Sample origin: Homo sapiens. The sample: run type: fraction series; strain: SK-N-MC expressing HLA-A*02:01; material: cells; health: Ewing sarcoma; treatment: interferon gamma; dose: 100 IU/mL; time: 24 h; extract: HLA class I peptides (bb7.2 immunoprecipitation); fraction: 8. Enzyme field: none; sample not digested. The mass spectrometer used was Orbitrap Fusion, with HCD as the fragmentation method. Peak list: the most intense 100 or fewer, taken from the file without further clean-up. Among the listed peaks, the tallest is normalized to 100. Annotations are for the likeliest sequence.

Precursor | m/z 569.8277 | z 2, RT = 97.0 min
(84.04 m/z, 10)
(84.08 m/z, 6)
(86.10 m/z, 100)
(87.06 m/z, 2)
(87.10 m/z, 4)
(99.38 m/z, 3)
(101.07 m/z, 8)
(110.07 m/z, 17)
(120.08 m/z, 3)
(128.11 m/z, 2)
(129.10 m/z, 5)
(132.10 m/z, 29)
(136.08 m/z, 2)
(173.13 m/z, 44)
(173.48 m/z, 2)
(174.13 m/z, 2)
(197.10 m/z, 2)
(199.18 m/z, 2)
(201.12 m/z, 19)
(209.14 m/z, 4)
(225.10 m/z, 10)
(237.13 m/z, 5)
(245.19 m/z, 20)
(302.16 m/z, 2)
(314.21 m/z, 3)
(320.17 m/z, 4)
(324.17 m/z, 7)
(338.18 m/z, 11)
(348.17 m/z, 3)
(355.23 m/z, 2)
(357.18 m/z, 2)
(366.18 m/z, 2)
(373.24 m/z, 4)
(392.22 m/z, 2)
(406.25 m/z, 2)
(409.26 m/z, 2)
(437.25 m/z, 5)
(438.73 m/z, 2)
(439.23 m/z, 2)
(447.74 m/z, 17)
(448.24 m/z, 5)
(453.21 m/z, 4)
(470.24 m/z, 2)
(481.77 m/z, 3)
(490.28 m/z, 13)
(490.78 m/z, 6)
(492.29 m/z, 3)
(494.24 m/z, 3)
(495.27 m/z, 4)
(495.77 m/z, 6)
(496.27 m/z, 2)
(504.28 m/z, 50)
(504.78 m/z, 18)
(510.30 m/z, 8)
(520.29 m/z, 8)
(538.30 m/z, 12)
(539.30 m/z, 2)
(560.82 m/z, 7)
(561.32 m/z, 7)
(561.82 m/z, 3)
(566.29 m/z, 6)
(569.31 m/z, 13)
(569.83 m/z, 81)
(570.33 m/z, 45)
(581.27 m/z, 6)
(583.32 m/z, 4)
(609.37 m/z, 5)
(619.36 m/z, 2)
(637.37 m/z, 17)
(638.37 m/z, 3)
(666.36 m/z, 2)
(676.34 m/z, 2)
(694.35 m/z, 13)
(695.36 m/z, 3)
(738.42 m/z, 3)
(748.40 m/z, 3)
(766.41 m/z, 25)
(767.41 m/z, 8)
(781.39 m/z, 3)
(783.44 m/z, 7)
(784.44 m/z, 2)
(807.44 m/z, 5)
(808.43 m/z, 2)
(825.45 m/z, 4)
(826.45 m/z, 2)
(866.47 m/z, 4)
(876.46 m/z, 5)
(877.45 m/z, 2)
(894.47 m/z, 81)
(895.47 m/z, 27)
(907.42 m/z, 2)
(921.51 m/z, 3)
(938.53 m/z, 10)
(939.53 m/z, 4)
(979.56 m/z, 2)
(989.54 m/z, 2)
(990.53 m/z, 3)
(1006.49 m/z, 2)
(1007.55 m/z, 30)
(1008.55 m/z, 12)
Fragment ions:
132.10	y(1) +L
245.19	y(2) +L
373.24	y(3) +Q
738.42	y(6) +HVE
825.45	y(7) +S
938.53	y(8) +L
201.12	b(2) +SL
314.21	b(3) +L
538.30	b(5) +SH
637.37	b(6) +V
766.41	b(7) +E
894.47	b(8) +Q
447.74	b(8)(2+)
1007.55	b(9) +L
504.28	b(9)(2+)
355.23	y(3)-H2O
807.44	y(7)-H2O
921.51	y(8)-NH3
520.29	b(5)-H2O
619.36	b(6)-H2O
748.40	b(7)-H2O
876.46	b(8)-H2O
438.73	b(8)-H2O(2+)
439.23	b(8)-NH3(2+)
989.54	b(9)-H2O
990.53	b(9)-NH3
495.27	b(9)-H2O(2+)
495.77	b(9)-NH3(2+)
173.13	a(2)
510.30	a(5)
609.37	a(6)
866.47	a(8)
979.56	a(9)
560.82	parent-H2O(2+)
561.32	parent-NH3(2+)
569.83	parent(2+)
197.10	internal-SH-CO
209.14	internal-HV-CO
225.10	internal-SH
237.13	internal-HV
320.17	internal-LSH-H2O
324.17	internal-SHV
338.18	internal-LSH
348.17	internal-HVE-H2O
357.18	internal-VEQ
366.18	internal-HVE
437.25	internal-LSHV
453.21	internal-SHVE
494.24	internal-HVEQ
84.04	Imm-E-H2O
86.10	Imm-L/I
101.07	Imm-Q
110.07	Imm-H
87.10	Imm-L/I+i
174.13	a(2)+i
448.24	b(8)(2+)+i
496.27	b(9)-NH3(2+)+i
504.78	b(9)(2+)+i
539.30	b(5)+i
561.82	parent-NH3(2+)+i
570.33	parent(2+)+i
638.37	b(6)+i
767.41	b(7)+i
826.45	y(7)+i
895.47	b(8)+i
939.53	y(8)+i
1008.55	b(9)+i
Putative peptide: SLLSHVEQLL (99%)
Mods: none | Chemical formula: C51H87N13O16 | Theoretical neutral mass: 1137.6394 Da | Mass error: +1.3 ppm | Species: Homo sapiens | Observed mass: 1137.641 Da